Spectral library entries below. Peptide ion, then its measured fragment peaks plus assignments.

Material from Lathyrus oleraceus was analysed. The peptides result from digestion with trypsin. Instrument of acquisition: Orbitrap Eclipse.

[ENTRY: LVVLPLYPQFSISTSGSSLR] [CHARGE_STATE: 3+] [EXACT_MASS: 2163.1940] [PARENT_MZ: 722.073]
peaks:
958.531: 100
758.415: 98
794.401: 78 y8
645.332: 74
574.295: 73
982.437: 66
548.266: 55
1071.614: 48
1095.521: 44
857.484: 41
185.165: 39 a2
491.723: 39
213.160: 38 b2
312.229: 37 b3
1366.695: 29 y13
707.369: 28 y7
994.516: 27 y10
1291.643: 27
606.322: 26 y6
519.289: 24 y5
646.326: 21
1141.584: 20 y11
697.331: 20
868.395: 19
453.210: 19
907.484: 18 y9
226.119: 17
120.081: 16 immonium F
211.144: 16
374.207: 16 internal-PLY
655.334: 15
175.119: 15 y1
1208.604: 15
683.852: 13 y13²⁺
798.512: 13 b7
183.149: 12
754.354: 11
637.814: 11
695.859: 11
483.211: 11
251.151: 11
173.128: 10
685.429: 10
1408.718: 10
442.209: 9
425.313: 9 b4
1309.655: 9
586.361: 8
1247.608: 8
373.188: 8 internal-PQF
517.271: 7
965.410: 7
550.265: 7
765.385: 7 y14²⁺
870.452: 6 y16²⁺
643.322: 6
1067.525: 6
487.292: 6 internal-LPLY
136.075: 6 immonium Y
1053.601: 6
746.388: 6 internal-PLYPQF
460.218: 6 internal-PQFS
539.754: 5
604.808: 5
END
How sure: 0.99

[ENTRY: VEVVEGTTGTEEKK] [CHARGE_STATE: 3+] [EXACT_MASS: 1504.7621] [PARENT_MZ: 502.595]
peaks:
201.123: 100 a2
229.118: 78 b2
1079.522: 51 y10
950.481: 49 y9
171.149: 39 internal-VV-CO
129.102: 34 y1-H2O
691.361: 33 y6
792.412: 31 y7
747.389: 27
147.113: 23 y1
531.261: 22 y10-H2O²⁺
183.113: 19
776.398: 19
1061.514: 19 y10-H2O
200.139: 19
260.197: 17
559.265: 16
589.800: 16 y11²⁺
199.144: 15 internal-VV
493.757: 15
328.187: 15 b3
173.056: 14
304.162: 14
130.086: 13 y1-NH3
932.471: 13 y9-H2O
484.313: 13
540.266: 12 y10²⁺
893.462: 12 y8
175.119: 12
133.060: 12
832.397: 11
159.076: 11 internal-GT
639.335: 10 y12²⁺
1178.594: 10 y11
485.235: 10
275.207: 10 y2
663.315: 10
240.134: 9
547.301: 9
102.055: 9 immonium E
215.139: 8
261.119: 8
475.744: 8 y9²⁺
243.134: 7
522.256: 7
513.237: 7
1043.496: 7
676.353: 7
404.248: 7 y3
634.344: 7 y5
643.303: 7
145.061: 7
129.065: 7
661.314: 7
719.324: 7
272.171: 6
775.367: 6
190.082: 6
159.113: 6
858.424: 6
141.066: 6 internal-GT-H2O
211.108: 6 b2-H2O
542.250: 6
230.077: 6
END
How sure: 0.99

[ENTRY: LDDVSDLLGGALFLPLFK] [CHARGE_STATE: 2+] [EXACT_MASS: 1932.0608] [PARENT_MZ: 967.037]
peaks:
504.318: 100 y4
1063.637: 49 y10 M+1
344.145: 46 b3
1062.634: 42 y10
1176.724: 28
294.181: 21 y2
1491.859: 19
617.403: 18 y5
1175.717: 17 y11
645.273: 14 b6
187.107: 13 internal-VS
415.218: 12 a4
764.470: 11 y6
358.211: 11 internal-FLP
758.356: 11 b7
1178.603: 11
211.144: 11 internal-LP
316.150: 10 a3
229.118: 10 b2
1006.614: 10 y9 M+1
1005.616: 10 y9
446.240: 9
559.322: 8
183.149: 8 internal-LP-CO
530.247: 8 b5
120.080: 8 immonium F
1289.800: 8
330.129: 8 internal-DDV
1404.839: 7
627.265: 7 b6-H2O
949.445: 7
443.211: 7 b4
571.234: 7
201.123: 7 a2
1177.616: 6
642.273: 6
417.163: 6 internal-DDVS
878.560: 6 y7 M+1
429.234: 6 internal-SDLL
1291.698: 6
431.180: 6
740.343: 6 b7-H2O
129.102: 6 y1-H2O
877.555: 6 y7
531.331: 6
302.134: 6 internal-DVS
1490.881: 5
367.235: 5
713.330: 5
407.263: 5 y3
147.113: 5 y1
861.481: 5
397.208: 5
1420.749: 5
659.290: 5
609.255: 4
514.306: 4
730.363: 4 a7
199.180: 4
130.085: 4 y1-NH3
271.176: 4
714.419: 4
183.056: 4
457.225: 4
END
How sure: 0.99

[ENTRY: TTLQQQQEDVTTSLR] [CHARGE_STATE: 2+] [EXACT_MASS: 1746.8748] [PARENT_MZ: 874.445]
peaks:
1048.527: 100 y9
1176.587: 96 y10
1304.645: 94 y11
920.469: 73 y8
577.331: 64 y5
791.427: 52 y7
676.399: 42 y6
298.176: 40 b3-H2O
1287.619: 36 y11-NH3
707.851: 35 y12-H2O²⁺
1159.561: 30 y10-NH3
242.149: 28 internal-LQ
476.284: 27 y4
1432.704: 26 y12
375.235: 23 y3
203.102: 22 b2
257.124: 21 internal-QQ
1158.576: 20 y10-H2O
1415.677: 19 y12-NH3
1031.500: 18 y9-NH3
444.246: 18 b4
185.091: 18 b2-H2O
643.821: 17 y11-H2O²⁺
240.097: 14
1286.637: 14 y11-H2O
699.337: 12
368.156: 12
333.213: 12
572.303: 12 b5
1030.517: 12 y9-H2O
175.119: 11 y1
175.106: 10 a2
700.363: 9 b6
755.879: 8
370.209: 8 internal-LQQ
461.272: 8
288.202: 7 y2
385.182: 7 internal-QQQ
239.114: 7
1545.785: 7 y13
1269.609: 6
773.404: 6 y13²⁺
1200.609: 6
902.457: 6 y8-H2O
1103.551: 6
496.215: 6
764.882: 6 y13-NH3²⁺
130.085: 6
382.206: 5
1398.655: 5
747.370: 5
554.295: 5 b5-H2O
600.803: 5
716.855: 5 y12²⁺
579.794: 5 y10-H2O²⁺
131.117: 5
426.233: 5 b4-H2O
537.265: 5
367.172: 5
1141.550: 5
181.522: 5
828.413: 5 b7
652.828: 5 y11²⁺
157.096: 4
END
How sure: 0.99

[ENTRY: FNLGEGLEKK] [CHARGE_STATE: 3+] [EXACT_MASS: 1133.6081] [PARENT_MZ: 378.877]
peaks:
120.081: 100 immonium F
760.421: 28 y7
129.102: 21 y1-H2O
200.139: 18 internal-NL-CO
574.356: 17 y5
240.135: 13 internal-EK-H2O
275.208: 13 y2
217.097: 12
86.096: 11 immonium L/I
183.113: 9
262.119: 9 b2
84.081: 8 immonium K-NH3
143.118: 8 internal-LG-CO
147.113: 8 y1
386.241: 7 y3-H2O
404.251: 7 y3
130.086: 6 y1-NH3
343.198: 6 y6-H2O²⁺
703.399: 6 y6
245.092: 5 b2-NH3
102.055: 5 immonium E
155.118: 5
84.044: 4 immonium E-H2O
171.113: 4 internal-LG
380.715: 4 y7²⁺
244.093: 4 internal-GEG
187.071: 4 internal-GE
257.197: 3 y2-H2O
141.066: 3
103.054: 3
159.076: 3 internal-GE-CO
228.135: 3 internal-NL
485.765: 3 y9-NH3²⁺
742.410: 3 y7-H2O
685.387: 3 y6-H2O
268.130: 2
517.336: 2 y4
258.145: 2 internal-EK
329.183: 2
883.487: 2
437.256: 2 y8²⁺
136.075: 2
287.682: 2 y5²⁺
300.156: 2 internal-LGE
632.326: 2
175.086: 2
357.179: 2 internal-LGEG
165.102: 2
211.108: 2
175.119: 2
234.124: 2 a2
486.221: 2
770.405: 2
342.182: 2
442.251: 2
360.865: 2
557.300: 2
352.205: 2 y6²⁺
437.168: 2
458.224: 1
468.213: 1
330.181: 1
556.348: 1 y5-H2O
228.066: 1
END
How sure: 0.99